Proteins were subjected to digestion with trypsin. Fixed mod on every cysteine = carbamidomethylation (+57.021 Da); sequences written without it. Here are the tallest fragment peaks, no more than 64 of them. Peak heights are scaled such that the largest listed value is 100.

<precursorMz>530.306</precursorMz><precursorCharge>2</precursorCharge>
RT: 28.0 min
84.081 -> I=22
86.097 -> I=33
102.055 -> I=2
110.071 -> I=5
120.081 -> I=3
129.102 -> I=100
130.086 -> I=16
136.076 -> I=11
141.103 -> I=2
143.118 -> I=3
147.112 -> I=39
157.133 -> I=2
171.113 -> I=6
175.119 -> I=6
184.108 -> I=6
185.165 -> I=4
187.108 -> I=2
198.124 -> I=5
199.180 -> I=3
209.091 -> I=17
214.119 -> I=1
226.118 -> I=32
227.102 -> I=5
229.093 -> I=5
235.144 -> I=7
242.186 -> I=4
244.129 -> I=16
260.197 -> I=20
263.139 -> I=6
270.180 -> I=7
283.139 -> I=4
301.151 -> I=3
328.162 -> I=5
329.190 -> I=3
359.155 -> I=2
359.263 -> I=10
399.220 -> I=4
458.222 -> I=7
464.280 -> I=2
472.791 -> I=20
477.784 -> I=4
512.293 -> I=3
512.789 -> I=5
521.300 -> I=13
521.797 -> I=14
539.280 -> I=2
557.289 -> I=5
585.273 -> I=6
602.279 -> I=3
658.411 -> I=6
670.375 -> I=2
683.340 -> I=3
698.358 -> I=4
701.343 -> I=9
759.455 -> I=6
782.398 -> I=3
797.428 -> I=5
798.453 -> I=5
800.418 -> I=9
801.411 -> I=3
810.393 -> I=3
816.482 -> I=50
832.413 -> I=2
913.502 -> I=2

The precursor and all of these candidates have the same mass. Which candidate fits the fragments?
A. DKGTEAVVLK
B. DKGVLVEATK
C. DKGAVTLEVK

Result: A, DKGTEAVVLK.

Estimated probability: 0.99
Fragment annotation: y1+ at 147.112; y2+ at 260.197; y3+ at 359.263; y6+ at 658.411; y7+ at 759.455; y8+ at 816.482; y9++ at 472.791; b2+ at 244.129; b3+ at 301.151; b6+ at 602.279; b7+ at 701.343; b8+ at 800.418; b9+ at 913.502; y1-H2O+ at 129.102; y1-NH3+ at 130.086; y2-H2O+ at 242.186; y9-NH3++ at 464.280; b2-H2O+ at 226.118; b2-NH3+ at 227.102; b3-H2O+ at 283.139; b7-H2O+ at 683.340; b8-H2O+ at 782.398; parent-H2O++ at 521.300; parent-NH3++ at 521.797; internal AV-CO at 143.118; internal AV at 171.113; internal AVV at 270.180; internal GTEA at 359.155; internal EAVV at 399.220; immonium K-NH3 at 84.081; immonium L/I at 86.097; immonium E at 102.055